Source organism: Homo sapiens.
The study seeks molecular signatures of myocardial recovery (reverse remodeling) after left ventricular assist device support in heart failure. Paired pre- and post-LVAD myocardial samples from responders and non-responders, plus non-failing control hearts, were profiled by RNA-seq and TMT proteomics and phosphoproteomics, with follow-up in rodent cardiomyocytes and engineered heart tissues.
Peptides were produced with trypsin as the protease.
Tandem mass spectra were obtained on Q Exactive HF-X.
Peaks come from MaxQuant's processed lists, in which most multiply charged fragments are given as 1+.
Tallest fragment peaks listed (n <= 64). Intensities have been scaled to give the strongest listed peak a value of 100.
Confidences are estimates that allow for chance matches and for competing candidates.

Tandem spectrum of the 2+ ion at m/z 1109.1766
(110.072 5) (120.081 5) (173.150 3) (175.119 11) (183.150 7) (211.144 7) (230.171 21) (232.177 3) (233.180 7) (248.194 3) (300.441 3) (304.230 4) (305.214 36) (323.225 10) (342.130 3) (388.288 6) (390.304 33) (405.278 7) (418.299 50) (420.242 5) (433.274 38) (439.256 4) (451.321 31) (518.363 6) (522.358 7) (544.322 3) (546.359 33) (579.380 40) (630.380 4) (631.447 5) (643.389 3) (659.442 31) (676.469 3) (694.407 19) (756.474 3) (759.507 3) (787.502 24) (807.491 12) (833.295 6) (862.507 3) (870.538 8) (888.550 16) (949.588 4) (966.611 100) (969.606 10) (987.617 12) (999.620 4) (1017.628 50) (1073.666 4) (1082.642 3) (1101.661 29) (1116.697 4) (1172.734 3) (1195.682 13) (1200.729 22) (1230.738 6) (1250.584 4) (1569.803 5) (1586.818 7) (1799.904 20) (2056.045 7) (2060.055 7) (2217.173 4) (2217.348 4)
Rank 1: [TMTpro]-QLLQTVNVPIIDGAK[TMTpro] - almost certain, 99%
Modified residues: a TMTpro tag on the N-terminus and a TMTpro tag on K15 | Elemental formula: C88[13C]14H175N21[15N]4O28 | Calculated monoisotopic mass: 2216.3389 Da | Precursor mass error: -0.1 ppm | Bond coverage: 13 of 14 | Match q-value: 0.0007 | Organism: Homo sapiens | Measured neutral mass: 2216.339 Da
Fragment annotation:
183.15	int. PI-28
211.14	int. PI
305.21	intact tag
405.28	a1
433.27	b1
439.26	int. PIID
451.32	y1
518.36	a2
522.36	y2
546.36	b2
579.38	y3
631.45	a3
659.44	b3
694.41	y4
759.51	a4
787.50	b4
807.49	y5
870.54	b5-18
888.55	b5
969.61	b6-18
987.62	b6
999.62	y7-18
1017.63	y7
1073.67	a7
1101.66	b7
1116.70	y8
1172.73	a8
1200.73	b8
1230.74	y9
2217.35	precursor